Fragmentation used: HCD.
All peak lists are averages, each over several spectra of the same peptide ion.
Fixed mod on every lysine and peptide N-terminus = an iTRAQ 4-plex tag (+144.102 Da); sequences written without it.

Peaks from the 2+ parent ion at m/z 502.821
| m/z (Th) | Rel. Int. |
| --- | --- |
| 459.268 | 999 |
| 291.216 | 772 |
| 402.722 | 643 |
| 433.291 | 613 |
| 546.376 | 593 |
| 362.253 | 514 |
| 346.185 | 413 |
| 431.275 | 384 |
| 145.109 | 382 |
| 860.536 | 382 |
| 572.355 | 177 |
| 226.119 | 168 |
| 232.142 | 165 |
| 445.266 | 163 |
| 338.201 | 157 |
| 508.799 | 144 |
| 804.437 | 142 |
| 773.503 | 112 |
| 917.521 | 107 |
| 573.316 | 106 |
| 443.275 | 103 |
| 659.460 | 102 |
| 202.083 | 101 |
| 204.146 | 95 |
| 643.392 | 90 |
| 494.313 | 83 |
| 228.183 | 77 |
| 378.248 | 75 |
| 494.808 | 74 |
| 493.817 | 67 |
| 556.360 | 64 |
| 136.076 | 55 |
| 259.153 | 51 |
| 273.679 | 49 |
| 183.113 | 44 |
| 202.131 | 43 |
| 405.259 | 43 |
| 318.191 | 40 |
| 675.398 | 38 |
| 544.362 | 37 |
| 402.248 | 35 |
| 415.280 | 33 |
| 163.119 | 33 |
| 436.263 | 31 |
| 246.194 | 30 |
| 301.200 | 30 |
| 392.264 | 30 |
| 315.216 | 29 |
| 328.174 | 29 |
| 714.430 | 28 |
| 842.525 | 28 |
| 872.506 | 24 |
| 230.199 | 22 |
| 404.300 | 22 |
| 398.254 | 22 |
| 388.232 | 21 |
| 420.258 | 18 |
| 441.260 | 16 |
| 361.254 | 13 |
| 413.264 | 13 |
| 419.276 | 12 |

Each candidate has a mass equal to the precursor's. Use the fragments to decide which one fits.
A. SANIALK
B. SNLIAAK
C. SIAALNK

Candidate B.

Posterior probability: 99%
Identified fragments:
| m/z | ion |
|---|---|
| 459.268 | b3 |
| 291.216 | y1 |
| 433.291 | y3 |
| 546.376 | y4 |
| 362.253 | y2 |
| 346.185 | b2 |
| 431.275 | a3 |
| 145.109 | whole tag |
| 572.355 | b4 |
| 232.142 | b1 |
| 773.503 | y6 |
| 659.460 | y5 |
| 204.146 | a1 |
| 643.392 | b5 |
| 494.313 | p-NH3 2+ |
| 494.808 | p-NH3 2+ iso1 |
| 493.817 | p-H2O 2+ |
| 318.191 | a2 |
| 544.362 | a4 |
| 415.280 | y3-H2O |
| 328.174 | b2-H2O |
| 714.430 | b6 |
| 441.260 | b3-H2O |